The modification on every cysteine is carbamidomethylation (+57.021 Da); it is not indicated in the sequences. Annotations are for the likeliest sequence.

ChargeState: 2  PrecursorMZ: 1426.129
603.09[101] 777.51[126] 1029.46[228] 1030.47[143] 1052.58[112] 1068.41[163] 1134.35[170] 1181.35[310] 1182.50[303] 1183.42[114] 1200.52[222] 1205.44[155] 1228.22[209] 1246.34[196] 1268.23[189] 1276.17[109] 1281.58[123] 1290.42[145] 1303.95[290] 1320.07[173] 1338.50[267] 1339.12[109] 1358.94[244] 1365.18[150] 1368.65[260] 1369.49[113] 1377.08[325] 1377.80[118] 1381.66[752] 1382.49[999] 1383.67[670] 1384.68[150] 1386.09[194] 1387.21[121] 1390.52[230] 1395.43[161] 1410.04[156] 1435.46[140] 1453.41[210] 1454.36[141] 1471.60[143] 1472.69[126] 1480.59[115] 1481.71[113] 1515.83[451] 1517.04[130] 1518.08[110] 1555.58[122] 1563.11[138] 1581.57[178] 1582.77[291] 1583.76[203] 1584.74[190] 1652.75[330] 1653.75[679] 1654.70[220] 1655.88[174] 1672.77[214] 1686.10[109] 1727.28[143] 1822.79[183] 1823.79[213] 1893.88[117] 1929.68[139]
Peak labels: 1052.58 -> y9+ | 1381.66 -> y12+ +SLE | 1480.59 -> y13+ +V | 1581.57 -> y14+ +T | 1652.75 -> y15+ +A | 1822.79 -> y17+ +GI | 1029.46 -> b9+ | 1068.41 -> b10-H2O+ | 1653.75 -> b16-NH3+ | 1181.35 -> y10+ or b11-H2O+ | 1030.47 -> b9+ isotope | 1481.71 -> y13+ isotope | 1654.70 -> b16-NH3+ isotope | 1823.79 -> y17+ isotope
What it could be:
- M[Oxidation]ESANYSDDGIATVSLEEFTNVDEAK [90%]
Calculated monoisotopic mass: 2850.2389 Da; Cleavages seen: 6 of 25; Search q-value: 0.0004; Precursor neutral mass: 2850.243 Da; Residues the ladder does not order: M1-D9, G10-I11, S15-E17, E18-K26

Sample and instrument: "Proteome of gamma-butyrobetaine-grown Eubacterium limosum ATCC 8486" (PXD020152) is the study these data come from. In terms of species, the sample is from Eubacterium limosum. Sample conditions: strain: ATCC 8486; genome: CP019962.1; material: cells; treatment: gamma-butyrobetaine as growth substrate; dose: 50 mM; medium: defined anaerobic low salt medium. Enzyme used for proteolysis: trypsin. Mass spectrometer: Orbitrap Fusion. Expect fragment mass errors of up to 0.5 m/z.